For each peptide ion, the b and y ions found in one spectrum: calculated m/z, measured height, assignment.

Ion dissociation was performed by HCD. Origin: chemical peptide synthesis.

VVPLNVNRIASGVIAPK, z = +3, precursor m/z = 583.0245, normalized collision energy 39
147.113 22 y1
199.144 16 b2
244.166 100 y2
315.203 27 y3
428.287 2 y4
563.341 3 y11^2+
584.377 2 y6
612.875 5 y12^2+
669.896 23 y13^2+
671.409 3 y7
726.438 20 y14^2+
742.446 3 y8
774.965 14 y15^2+
855.530 1 y9
1125.674 1 y11
1338.785 1 y13

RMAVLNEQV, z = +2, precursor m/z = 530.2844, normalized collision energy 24
118.086 17 y1
246.145 33 y2
286.173 5 b5^2+
288.149 3 b2
343.194 12 b6^2+
359.186 11 b3
375.187 4 y3
407.716 81 b7^2+
458.254 92 b4
471.745 24 b8^2+
489.230 7 y4
571.338 100 b5
602.314 7 y5
685.381 100 b6
814.424 97 b7
942.483 42 b8

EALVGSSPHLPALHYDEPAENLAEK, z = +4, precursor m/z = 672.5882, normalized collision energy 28
147.113 4 y1
201.087 15 b2
276.155 2 y2
314.171 9 b3
347.193 2 y3
413.239 2 b4
436.230 2 y8^2+
574.320 2 y5
639.796 1 y11^2+
649.658 2 y17^3+
682.009 11 y18^3+
705.344 1 b20^3+
708.326 4 y12^2+
711.020 3 y19^3+
740.031 4 y20^3+
743.359 1 b21^3+
759.038 100 y21^3+
774.399 1 y7
792.061 34 y22^3+
829.755 12 y23^3+
848.912 10 y15^2+
853.434 2 y24^3+
871.452 8 y8
905.455 2 y16^2+
973.984 2 y17^2+
1000.495 4 y9
1022.510 3 y18^2+
1066.026 1 y19^2+
1115.521 3 y10
1278.585 4 y11

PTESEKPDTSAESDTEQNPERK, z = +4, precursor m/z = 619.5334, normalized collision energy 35
147.113 10 y1
199.108 36 b2
265.158 18 y4^2+
303.214 20 y2
322.180 7 y5^2+
328.150 9 b3
386.209 11 y6^2+
442.703 10 b8^2+
450.730 8 y7^2+
501.254 35 y8^2+
529.309 100 y4
536.743 5 b10^2+
544.225 15 b5
558.768 8 y9^2+
572.262 13 b11^2+
601.938 5 y16^3+
602.284 35 y10^2+
636.783 19 b12^2+
643.352 61 y5
644.636 8 y17^3+
666.805 13 y11^2+
672.320 16 b6
680.299 13 b13^2+
702.323 14 y12^2+
716.661 17 y19^3+
737.813 29 b14^2+
745.840 31 y13^2+
759.675 33 y20^3+
771.411 43 y6
788.336 23 b15^2+
793.358 58 y21^3+
796.363 37 y14^2+
853.877 6 y15^2+
884.400 10 b8
900.453 15 y7
902.403 51 y16^2+
966.451 7 y17^2+
1001.501 11 y8
1072.479 6 b10
1074.488 5 y19^2+
1116.528 5 y9
1203.560 10 y10

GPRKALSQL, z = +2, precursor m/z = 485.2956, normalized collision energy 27
132.102 8 y1
155.081 1 b2
260.160 21 y2
311.183 13 b3
312.203 9 b6^2+
347.193 19 y3
355.719 19 b7^2+
419.748 96 b8^2+
439.278 10 b4
456.785 3 y8^2+
460.277 3 y4
510.315 24 b5
623.399 100 b6
659.409 3 y6
710.431 49 b7
838.489 16 b8

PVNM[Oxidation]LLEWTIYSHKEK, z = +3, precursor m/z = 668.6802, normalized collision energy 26
147.113 12 y1
197.128 20 b2
276.155 3 y2
311.171 4 b3
396.206 11 y6^2+
452.748 5 y7^2+
503.272 5 y8^2+
541.309 6 y4
571.291 6 b5
596.311 13 y9^2+
628.341 16 y5
717.375 4 y11^2+
773.917 5 y12^2+
791.405 46 y6
813.417 22 b7
847.435 15 y13^2+
904.456 100 y14^2+
929.464 13 b15^2+
953.990 13 y15^2+
1005.536 17 y8

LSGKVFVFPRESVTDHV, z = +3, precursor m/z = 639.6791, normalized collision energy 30
118.086 5 y1
201.123 16 b2
255.145 37 y2
370.172 6 y3
386.240 16 b4
471.220 4 y4
485.308 32 b5
520.262 9 y9^2+
566.337 2 b10^2+
593.796 22 y10^2+
632.377 8 b6
643.330 24 y11^2+
674.375 2 b12^2+
716.865 100 y12^2+
723.909 3 b13^2+
731.445 9 b7
766.399 87 y13^2+
774.433 3 b14^2+
830.446 11 y14^2+
831.946 50 b15^2+
858.957 29 y15^2+
878.513 3 b8
900.476 3 b16^2+
902.473 19 y16^2+
1039.517 8 y9
1186.585 6 y10
1285.654 2 y11
1432.722 3 y12

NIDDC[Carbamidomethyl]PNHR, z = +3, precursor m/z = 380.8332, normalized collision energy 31
156.593 3 y2^2+
175.119 32 y1
228.134 2 b2
262.140 18 y4^2+
312.178 22 y2
342.156 25 y5^2+
399.669 4 y6^2+
426.221 19 y3
457.183 13 y7^2+
523.274 100 y4
683.304 15 y5
798.331 4 y6
913.358 2 y7

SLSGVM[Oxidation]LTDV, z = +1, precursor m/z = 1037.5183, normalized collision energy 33
201.123 66 b2
233.113 20 y2
288.155 30 b3
334.161 20 y3
345.177 100 b4
444.245 99 b5
591.281 65 b6
594.280 35 y5
704.365 23 b7

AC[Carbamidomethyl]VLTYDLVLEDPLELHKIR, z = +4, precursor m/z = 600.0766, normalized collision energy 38
175.119 15 y1
185.124 1 y4^3+
232.075 24 b2
277.182 3 y4^2+
288.203 10 y2
331.143 29 b3
333.724 2 y5^2+
335.878 1 y8^3+
398.245 5 y6^2+
416.298 15 y3
444.228 10 b4
454.787 10 y7^2+
503.314 100 y8^2+
545.275 8 b5
553.357 27 y4
560.827 23 y9^2+
625.349 14 y10^2+
666.441 26 y5
681.891 21 y11^2+
708.339 2 b6
731.425 4 y12^2+
795.484 27 y6
823.365 12 b7
908.568 12 y7
936.450 2 b8
1005.620 33 y8
1120.647 8 y9
1249.690 5 y10
1362.774 2 y11

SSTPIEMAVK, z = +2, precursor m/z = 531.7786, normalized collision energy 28
147.113 9 y1
175.071 7 b2
246.181 2 y2
276.119 2 b3
317.218 3 y3
345.696 1 y6^2+
394.223 83 y7^2+
444.747 29 y8^2+
448.259 6 y4
577.301 16 y5
690.385 16 y6
787.438 100 y7
888.486 12 y8
975.518 1 y9

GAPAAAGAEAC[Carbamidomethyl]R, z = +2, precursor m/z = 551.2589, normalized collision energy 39
129.066 13 b2
175.119 27 y1
226.119 27 b3
297.156 15 b4
335.150 6 y2
368.193 10 b5
406.187 18 y3
535.229 18 y4
606.266 17 y5
663.288 66 y6
734.325 81 y7
805.362 100 y8
876.399 56 y9
973.452 14 y10

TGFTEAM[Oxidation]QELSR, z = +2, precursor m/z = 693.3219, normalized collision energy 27
159.076 14 b2
175.119 9 y1
262.151 31 y2
306.145 38 b3
375.235 19 y3
390.189 3 y6^2+
407.193 20 b4
425.708 5 y7^2+
490.229 9 y8^2+
504.278 21 y4
536.235 12 b5
540.753 33 y9^2+
607.272 7 b6
614.287 32 y10^2+
632.336 30 y5
642.798 5 y11^2+
754.308 3 b7
779.372 49 y6
850.409 100 y7
882.366 3 b8
979.451 76 y8
1011.409 5 b9
1080.499 85 y9
1124.493 3 b10
1227.567 7 y10
1284.589 2 y11